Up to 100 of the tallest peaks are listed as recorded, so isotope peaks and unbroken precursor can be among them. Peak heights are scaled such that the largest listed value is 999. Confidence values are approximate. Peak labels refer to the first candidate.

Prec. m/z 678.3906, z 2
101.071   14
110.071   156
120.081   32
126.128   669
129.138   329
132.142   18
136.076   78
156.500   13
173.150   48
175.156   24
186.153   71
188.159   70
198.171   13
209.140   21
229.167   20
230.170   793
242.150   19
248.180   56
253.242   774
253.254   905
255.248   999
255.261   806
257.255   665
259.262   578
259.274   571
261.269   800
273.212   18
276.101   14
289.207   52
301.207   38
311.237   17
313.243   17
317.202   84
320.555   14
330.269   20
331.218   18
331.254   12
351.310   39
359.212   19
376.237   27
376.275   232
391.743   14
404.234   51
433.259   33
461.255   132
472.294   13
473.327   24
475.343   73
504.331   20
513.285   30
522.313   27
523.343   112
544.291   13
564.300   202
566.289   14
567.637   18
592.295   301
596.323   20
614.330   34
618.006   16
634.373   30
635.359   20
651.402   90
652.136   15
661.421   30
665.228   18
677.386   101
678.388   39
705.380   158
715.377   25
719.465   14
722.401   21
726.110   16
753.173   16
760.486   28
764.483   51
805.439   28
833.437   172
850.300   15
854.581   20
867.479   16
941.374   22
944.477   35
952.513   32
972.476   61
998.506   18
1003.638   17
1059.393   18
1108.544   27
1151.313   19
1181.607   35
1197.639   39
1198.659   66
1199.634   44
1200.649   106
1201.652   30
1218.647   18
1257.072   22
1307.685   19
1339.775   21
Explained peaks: y1 376.275, y2 523.343, y3 651.402, y4 764.483, b1 317.202, b2 404.234, b3 461.255, b4 592.295, b5 705.380, b6 833.437, y3-NH3 634.373, a1 289.207, a2 376.237, a3 433.259, a4 564.300, a5 677.386, a6 805.439, precursor++ 678.388, imm(Q) 101.071, imm(F) 120.081, intact tag 230.170, reporter 126.128, reporter 129.138
Proposed peptide: [+229.1629]-SSGMIQFK[+229.1629] 90%
PTMs: a TMT 6/10/11-plex tag on the N-terminus and a TMT 6/10/11-plex tag on K8
Theoretical neutral mass: 1354.7685 Da
Bonds covered: 7 of 7
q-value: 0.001
Protein match: Insulin-like growth factor 2 receptor (MGAL_10B031949, A0A8B6CYI6)
Location: 1904-1911
Taxon: Mytilus galloprovincialis
Order taken from the database: none
Likely co-fragmented peptide: [+229.1629]-APDTTQEYHVWVK[+229.1629] (3+), giving y2 475.343, b3 513.285, b4 614.330, y3 661.421, b5 715.377, y4 760.486, b7 972.476

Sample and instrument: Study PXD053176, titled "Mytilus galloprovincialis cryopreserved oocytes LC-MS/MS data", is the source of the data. Material from Mytilus galloprovincialis was analysed. Sample details: material: oocytes; multiplexed conditions: seawater control, DMSO 1.5 M, ethylene glycol 1.5 M, each cryoprotectant with flash freezing or monitored slow freezing; fraction: 7. Enzymatic digestion was performed using trypsin. Which instrument? LTQ Orbitrap Elite.